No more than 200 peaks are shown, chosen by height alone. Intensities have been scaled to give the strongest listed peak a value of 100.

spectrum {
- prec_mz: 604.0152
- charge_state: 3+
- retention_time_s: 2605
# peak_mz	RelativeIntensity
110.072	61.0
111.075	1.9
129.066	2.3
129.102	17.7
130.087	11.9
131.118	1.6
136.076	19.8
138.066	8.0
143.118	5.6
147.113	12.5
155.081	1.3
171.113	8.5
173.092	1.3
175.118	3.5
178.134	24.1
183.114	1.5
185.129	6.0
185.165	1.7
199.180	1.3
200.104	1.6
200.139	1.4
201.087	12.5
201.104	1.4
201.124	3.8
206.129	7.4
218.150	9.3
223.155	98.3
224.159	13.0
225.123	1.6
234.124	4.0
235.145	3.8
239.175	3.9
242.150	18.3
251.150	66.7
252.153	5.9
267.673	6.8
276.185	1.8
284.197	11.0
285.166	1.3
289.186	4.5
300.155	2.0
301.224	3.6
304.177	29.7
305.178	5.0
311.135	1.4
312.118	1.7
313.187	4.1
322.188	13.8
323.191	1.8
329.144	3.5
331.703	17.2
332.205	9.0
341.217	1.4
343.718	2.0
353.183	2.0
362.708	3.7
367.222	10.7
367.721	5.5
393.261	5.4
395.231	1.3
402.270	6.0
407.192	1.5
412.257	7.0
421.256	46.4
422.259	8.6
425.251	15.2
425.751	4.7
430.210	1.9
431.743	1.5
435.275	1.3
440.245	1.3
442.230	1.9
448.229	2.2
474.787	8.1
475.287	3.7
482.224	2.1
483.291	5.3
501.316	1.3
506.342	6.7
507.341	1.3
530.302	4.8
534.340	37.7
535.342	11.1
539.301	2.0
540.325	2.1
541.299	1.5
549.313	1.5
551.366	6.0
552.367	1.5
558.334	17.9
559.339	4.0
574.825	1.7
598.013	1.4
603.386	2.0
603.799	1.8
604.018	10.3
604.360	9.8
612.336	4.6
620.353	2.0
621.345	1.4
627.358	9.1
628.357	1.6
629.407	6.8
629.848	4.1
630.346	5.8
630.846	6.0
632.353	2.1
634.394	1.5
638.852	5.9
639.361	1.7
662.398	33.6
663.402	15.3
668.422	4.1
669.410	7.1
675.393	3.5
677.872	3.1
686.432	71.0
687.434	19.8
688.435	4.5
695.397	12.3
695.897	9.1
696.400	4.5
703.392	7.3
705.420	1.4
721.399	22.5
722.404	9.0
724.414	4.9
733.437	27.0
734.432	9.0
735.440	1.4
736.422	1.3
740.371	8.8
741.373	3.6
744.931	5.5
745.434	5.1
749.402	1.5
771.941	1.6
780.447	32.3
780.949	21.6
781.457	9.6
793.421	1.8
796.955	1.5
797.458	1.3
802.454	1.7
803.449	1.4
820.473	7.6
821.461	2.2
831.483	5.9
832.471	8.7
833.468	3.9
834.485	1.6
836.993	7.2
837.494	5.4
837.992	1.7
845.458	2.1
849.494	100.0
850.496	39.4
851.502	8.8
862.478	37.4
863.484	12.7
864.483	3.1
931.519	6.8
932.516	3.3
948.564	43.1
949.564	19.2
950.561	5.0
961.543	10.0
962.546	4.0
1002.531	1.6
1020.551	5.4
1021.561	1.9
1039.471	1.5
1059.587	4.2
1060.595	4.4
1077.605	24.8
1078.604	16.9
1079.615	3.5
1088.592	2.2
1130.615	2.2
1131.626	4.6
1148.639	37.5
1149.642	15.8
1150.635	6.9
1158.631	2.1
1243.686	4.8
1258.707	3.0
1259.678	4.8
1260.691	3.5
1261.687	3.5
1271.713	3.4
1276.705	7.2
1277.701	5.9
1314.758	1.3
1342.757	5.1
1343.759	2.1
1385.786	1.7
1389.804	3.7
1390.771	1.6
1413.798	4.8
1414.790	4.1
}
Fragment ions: 110.07 imm H, 111.08 imm H 13C, 129.07 int GA, 129.10 y1-H2O+, 130.09 y1-NH3+, 136.08 imm Y, 143.12 int AV-CO, 147.11 y1+, 171.11 int AV, 173.09 int AE-CO, 185.13 int IA, 200.10 int QA, 200.14 y2-H2O+, 201.09 int AE, 201.12 y2-NH3+, 218.15 y2+, 223.16 a2+, 224.16 a2+ 13C, 242.15 int LQ, 251.15 b2+, 252.15 b2+ 13C, 267.67 b5++, 284.20 int IAV, 285.17 int GAR, 289.19 y3+, 300.16 int AEV, 304.18 b3-H2O+, 305.18 b3-H2O+ 13C, 311.14 int QAE-H2O, 313.19 int LQA, 322.19 b3+, 323.19 b3+ 13C, 329.14 int QAE, 331.70 b6++, 332.21 b6++ 13C, 341.22 int VLQ, 343.72 y7++, 367.22 b7++, 367.72 b7++ 13C, 393.26 a4+, 402.27 y4+, 412.26 int AVLQ, 421.26 b4+, 422.26 b4+ 13C, 425.25 y8++, 425.75 y8++ 13C, 431.74 b8++, 442.23 int LQAE, 448.23 int YGAR, 474.79 y9++, 475.29 y9++ 13C, 506.34 a5+, 507.34 a5+ 13C, 530.30 y10-H2O++, 534.34 b5+, 535.34 b5+ 13C, 539.30 y10++, 574.83 y11++, 598.01 prec-H2O+++, 604.02 prec+++, 629.41 y6+, 629.85 y12-H2O++, 630.35 y12-NH3++, 630.85 y12-NH3++ 13C, 638.85 y12++, 662.40 b6+, 663.40 b6+ 13C, 669.41 y7-NH3+, 686.43 y7+, 687.43 y7+ 13C, 688.44 y7+ 13C2, 695.40 y13++, 695.90 y13++ 13C, 696.40 y13++ 13C2, 733.44 b7+, 736.42 y14-NH3++, 744.93 y14++, 745.43 y14++ 13C, 771.94 y15-NH3++, 780.45 y15++, 780.95 y15++ 13C, 781.46 y15++ 13C2, 796.96 b15++, 797.46 b15++ 13C, 832.47 b16++, 834.49 a8+, 836.99 y16++, 837.49 y16++ 13C, 837.99 y16++ 13C2, 845.46 b8-NH3+, 849.49 y8+, 850.50 y8+ 13C, 851.50 y8+ 13C2, 862.48 b8+, 863.48 b8+ 13C, 864.48 b8+ 13C2, 948.56 y9+, 949.56 y9+ 13C, 950.56 y9+ 13C2, 961.54 b9+, 962.55 b9+ 13C, 1059.59 y10-H2O+, 1060.60 y10-H2O+ 13C, 1077.61 y10+, 1078.60 y10+ 13C, 1079.62 y10+ 13C2, 1131.63 y11-NH3+, 1148.64 y11+, 1149.64 y11+ 13C, 1259.68 y12-NH3+, 1260.69 y12-NH3+ 13C, 1261.69 y12-NH3+ 13C2, 1276.71 y12+, 1277.70 y12+ 13C, 1390.77 b13-H2O+
Best candidate: HIAVLQAEVYGARLAAK
Conf.: high
Competing matches: nothing close
Modified residues: none; Theoretical neutral mass: 1809.0261 Da; Precursor error: -1.3 ppm; Explained intensity: 81%; Backbone bonds with an ion: 15 of 16; Taxon: Homo sapiens

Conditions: Species: Homo sapiens. Protease used: trypsin. Fragmentation: HCD.